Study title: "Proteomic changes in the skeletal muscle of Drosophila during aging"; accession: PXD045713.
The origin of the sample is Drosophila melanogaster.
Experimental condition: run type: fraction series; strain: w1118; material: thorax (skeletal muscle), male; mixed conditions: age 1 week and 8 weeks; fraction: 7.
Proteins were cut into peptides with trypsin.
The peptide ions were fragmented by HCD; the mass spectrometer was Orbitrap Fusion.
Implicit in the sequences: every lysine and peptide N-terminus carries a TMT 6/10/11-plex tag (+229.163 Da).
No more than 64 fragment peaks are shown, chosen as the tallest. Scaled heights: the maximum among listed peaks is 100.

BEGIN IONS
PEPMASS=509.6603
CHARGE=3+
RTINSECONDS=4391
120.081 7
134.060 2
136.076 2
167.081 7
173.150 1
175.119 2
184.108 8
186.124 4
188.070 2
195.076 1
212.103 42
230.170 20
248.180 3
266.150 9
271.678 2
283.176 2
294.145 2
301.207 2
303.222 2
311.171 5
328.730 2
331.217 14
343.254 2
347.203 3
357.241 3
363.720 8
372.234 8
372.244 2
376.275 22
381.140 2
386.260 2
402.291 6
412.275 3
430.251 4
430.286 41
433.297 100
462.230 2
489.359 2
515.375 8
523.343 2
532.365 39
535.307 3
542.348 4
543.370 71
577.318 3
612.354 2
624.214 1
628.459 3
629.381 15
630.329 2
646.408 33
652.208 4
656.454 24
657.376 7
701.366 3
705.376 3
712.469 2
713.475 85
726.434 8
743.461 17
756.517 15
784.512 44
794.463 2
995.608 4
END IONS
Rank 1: TVIIGAPNVGK
Match confidence: 0.99
Could also be: -
PTMs: only the fixed ones
Error: -0.4 ppm
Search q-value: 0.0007
Order not fixed by the main ion series: none
Identified fragments: 376.275 [y1+]; 433.297 [y2+]; 532.365 [y3+]; 646.408 [y4+]; 743.461 [y5+]; 372.234 [y5++]; 331.217 [b1+]; 430.286 [b2+]; 543.370 [b3+]; 656.454 [b4+]; 713.475 [b5+]; 784.512 [b6+]; 995.608 [b8+]; 629.381 [y4-NH3+]; 726.434 [y5-NH3+]; 363.720 [y5-NH3++]; 412.275 [b2-H2O+]; 303.222 [a1+]; 402.291 [a2+]; 515.375 [a3+]; 628.459 [a4+]; 756.517 [a6+]; 184.108 [int(PN-CO)]; 212.103 [int(PN)]; 311.171 [int(PNV)]; 230.170 [tag ion]